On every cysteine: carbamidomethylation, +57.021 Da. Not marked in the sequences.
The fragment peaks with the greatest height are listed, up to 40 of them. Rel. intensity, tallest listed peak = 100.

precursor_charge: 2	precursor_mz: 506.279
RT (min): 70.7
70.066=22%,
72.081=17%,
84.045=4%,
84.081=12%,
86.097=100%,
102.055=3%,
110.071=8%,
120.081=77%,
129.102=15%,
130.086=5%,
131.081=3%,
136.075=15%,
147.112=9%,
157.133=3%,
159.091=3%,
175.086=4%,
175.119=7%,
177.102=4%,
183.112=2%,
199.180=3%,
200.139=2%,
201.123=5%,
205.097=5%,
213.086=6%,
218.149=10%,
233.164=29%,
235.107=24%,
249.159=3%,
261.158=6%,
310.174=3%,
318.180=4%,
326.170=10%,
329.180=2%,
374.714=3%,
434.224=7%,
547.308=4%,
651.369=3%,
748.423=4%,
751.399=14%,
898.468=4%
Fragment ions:
- 86.10: imm. L/I
- 120.08: imm. F
- 233.16: a2
- 129.10: y1-H2O
- 751.40: y7
- 84.08: imm. K-NH3
- 147.11: y1
- 434.22: y4
- 261.16: b2
- 130.09: y1-NH3
- 205.10: FG internal
- 318.18: b3
- 898.47: y8
- 177.10: FG-CO internal
- 84.05: imm. E-H2O
- 547.31: y5
- 102.06: imm. E
Top hit: IFGFLAESK
Reliability: 0.90
Modified residues: none
Molecular formula: C49H74N10O13
Calculated mass: 1010.5437 Da
Matched intensity: 65%
Taxon: Phaeocystis antarctica
Neutral mass: 1010.543 Da
Order not fixed by the main ion series: A6-S8

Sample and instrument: In terms of species, the sample is from Phaeocystis antarctica. The proteins were cleaved with trypsin. Spectra were acquired on Q Exactive.